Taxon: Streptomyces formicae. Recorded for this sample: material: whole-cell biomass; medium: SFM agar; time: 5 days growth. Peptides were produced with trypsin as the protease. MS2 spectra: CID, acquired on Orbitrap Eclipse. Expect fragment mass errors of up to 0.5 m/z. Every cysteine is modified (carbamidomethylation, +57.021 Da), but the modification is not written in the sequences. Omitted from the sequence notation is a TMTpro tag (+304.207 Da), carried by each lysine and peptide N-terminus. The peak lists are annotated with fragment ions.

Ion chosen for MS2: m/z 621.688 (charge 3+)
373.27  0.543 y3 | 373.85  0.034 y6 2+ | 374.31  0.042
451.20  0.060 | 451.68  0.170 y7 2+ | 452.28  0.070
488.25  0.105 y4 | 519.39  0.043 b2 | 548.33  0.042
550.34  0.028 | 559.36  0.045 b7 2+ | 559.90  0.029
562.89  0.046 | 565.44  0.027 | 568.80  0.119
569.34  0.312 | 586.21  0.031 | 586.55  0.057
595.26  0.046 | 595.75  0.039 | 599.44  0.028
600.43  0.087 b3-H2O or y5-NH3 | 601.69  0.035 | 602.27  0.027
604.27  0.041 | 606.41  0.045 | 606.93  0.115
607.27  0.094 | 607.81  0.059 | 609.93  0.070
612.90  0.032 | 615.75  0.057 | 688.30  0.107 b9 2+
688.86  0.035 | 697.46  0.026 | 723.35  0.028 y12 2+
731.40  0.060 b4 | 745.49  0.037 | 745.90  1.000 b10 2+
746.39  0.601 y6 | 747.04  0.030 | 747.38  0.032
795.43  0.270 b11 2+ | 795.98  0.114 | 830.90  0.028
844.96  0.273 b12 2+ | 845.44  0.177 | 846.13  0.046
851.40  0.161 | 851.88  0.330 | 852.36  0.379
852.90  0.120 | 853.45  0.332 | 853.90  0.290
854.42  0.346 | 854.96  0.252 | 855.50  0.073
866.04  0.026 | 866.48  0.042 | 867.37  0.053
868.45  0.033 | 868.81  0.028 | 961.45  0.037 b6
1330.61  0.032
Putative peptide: LTVLTEREEDVVR (confidence 99%)
Modifications: only the fixed ones | Molecular formula: C74[13C]7H140N20[15N]2O27 | Monoisotopic mass: 1862.0434 Da | Share of listed intensity explained: 43% | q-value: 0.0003 | From protein: Regulatory protein, LuxR:Response regulator receiver (KY5_0642c, A0A291Q1P5) | Location: 152-164 | Taxon: Streptomyces formicae | Measured neutral mass: 1862.042 Da | Order taken from the database: V3-L4, T5-E6